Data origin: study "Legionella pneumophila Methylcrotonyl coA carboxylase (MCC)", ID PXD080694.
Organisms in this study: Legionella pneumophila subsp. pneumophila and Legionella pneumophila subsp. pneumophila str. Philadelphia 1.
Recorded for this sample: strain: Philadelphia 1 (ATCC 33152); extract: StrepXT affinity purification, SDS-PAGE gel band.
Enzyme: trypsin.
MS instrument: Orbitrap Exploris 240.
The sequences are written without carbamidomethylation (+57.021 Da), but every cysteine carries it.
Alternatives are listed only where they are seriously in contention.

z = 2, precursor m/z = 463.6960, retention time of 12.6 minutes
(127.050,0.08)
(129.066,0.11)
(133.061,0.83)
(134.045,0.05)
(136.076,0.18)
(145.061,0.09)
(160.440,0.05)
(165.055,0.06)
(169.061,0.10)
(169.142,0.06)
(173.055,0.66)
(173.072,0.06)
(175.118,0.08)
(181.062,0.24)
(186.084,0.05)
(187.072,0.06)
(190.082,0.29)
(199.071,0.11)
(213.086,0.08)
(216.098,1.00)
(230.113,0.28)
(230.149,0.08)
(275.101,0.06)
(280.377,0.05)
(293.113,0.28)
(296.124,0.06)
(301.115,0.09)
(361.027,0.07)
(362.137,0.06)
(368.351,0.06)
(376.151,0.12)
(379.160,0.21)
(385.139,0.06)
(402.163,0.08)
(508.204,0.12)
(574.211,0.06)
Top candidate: SQYETQGN
Estimated confidence: 98%
Modified residues: none; Formula: C37H55N11O17; Theoretical neutral mass: 925.3777 Da; Cleavages seen: 5 of 7; Protein match: Propionyl CoA carboxylase beta subunit (lpg1827, Q5ZUH1); Species: Legionella pneumophila
Identified fragments:
y1 133.06
imm. Y 136.08
y2-17 173.06
y2 190.08
b2-17 199.07
b2 216.10
TQ internal 230.11
YE-18 internal 275.10
YE internal 293.11
y3-17 301.12
b3-17 362.14
b3 379.16
y4-17 402.16
b4 508.20